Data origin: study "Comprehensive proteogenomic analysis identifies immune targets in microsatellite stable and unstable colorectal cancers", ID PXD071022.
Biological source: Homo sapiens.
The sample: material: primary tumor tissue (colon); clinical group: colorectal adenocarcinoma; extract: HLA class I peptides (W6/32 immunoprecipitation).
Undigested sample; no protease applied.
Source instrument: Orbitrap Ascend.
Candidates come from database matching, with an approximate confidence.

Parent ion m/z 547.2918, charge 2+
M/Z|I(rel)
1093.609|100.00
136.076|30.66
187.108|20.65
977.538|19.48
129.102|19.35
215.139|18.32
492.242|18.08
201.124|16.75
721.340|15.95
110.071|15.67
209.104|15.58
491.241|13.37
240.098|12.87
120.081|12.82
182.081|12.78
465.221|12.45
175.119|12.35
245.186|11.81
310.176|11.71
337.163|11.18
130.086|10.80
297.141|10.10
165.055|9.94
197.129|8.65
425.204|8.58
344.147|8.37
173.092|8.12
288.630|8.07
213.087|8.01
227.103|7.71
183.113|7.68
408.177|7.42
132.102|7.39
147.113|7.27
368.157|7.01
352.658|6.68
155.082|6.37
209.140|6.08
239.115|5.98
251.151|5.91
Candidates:
1. AHQQQQQLL (high)
Modifications: none
Molecular formula: C46H76N16O15
Precursor error: +1.3 ppm
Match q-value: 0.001
Taxon: Homo sapiens
Assignments: y1 = 132.102 | y2 = 245.186 | b2 = 209.104 | b3 = 337.163 | b4 = 465.221 | b5^2 = 297.141 | b6 = 721.340 | b7^2 = 425.204 | b5-NH3^2 = 288.630 | b6-NH3^2 = 352.658 | imm H = 110.071